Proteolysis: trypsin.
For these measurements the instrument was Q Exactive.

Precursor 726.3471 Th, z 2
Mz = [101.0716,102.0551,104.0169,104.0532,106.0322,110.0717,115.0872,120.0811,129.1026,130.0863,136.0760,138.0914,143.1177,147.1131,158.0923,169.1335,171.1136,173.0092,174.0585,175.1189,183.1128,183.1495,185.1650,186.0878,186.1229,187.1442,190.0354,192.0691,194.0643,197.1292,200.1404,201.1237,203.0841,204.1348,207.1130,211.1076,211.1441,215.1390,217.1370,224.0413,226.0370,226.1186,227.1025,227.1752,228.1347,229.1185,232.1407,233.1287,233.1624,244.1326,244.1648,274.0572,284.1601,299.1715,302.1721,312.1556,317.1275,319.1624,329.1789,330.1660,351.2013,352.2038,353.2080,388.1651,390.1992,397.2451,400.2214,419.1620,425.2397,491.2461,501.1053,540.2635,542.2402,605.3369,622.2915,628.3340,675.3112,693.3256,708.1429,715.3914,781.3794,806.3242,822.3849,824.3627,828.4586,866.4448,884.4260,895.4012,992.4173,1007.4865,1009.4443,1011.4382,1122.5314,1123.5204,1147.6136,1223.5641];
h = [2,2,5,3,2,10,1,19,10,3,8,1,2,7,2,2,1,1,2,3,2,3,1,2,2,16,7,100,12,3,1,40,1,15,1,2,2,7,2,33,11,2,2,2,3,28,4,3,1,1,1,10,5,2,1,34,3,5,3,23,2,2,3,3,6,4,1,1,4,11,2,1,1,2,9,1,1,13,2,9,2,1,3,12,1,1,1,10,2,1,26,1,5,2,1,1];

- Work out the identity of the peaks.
  y1 (147.1131), y2 (204.1348), y3 (319.1624), y4 (390.1992), y5 (491.2461), y6 (622.2915), y7 (693.3256), y8 (824.3627), y9 (895.4012), y10 (1009.4443), y11 (1122.5314), y12 (1223.5641), b2 (229.1185), b3 (330.1660), b6 (628.3340), y1-H2O (129.1026), y1-NH3 (130.0863), y2-H2O (186.1229), y7-H2O (675.3112), y10-NH3 (992.4173), b2-H2O (211.1076), b3-H2O (312.1556), b4-H2O (425.2397), b5-NH3 (540.2635), a2 (201.1237), a3 (302.1721), internal NA-CO (158.0923), internal NA (186.0878), internal LT-CO (187.1442), internal LT-H2O (197.1292), internal IN-CO (200.1404), internal AM (203.0841), internal LT (215.1390), internal IN (228.1347), internal INA (299.1715), internal NAM (317.1275), internal NAMA (388.1651), internal TINA (400.2214), internal MTAD (419.1620), M immonium (104.0532)

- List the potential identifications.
  DLTINAMAMTADGK (99%)

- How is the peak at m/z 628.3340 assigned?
  mz=628.3340; ion=b6; description=the first 6 residues (DLTINA), charge 1+

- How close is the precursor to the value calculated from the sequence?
  From the calculated m/z, 726.3471, an error of 0.0 ppm follows.

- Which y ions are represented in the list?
  y1, y2, y3, y4, y5, y6, y7, y8, y9, y10, y11 and y12.

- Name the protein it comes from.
  CCA-adding enzyme (cca, P42977), residues 112 to 125.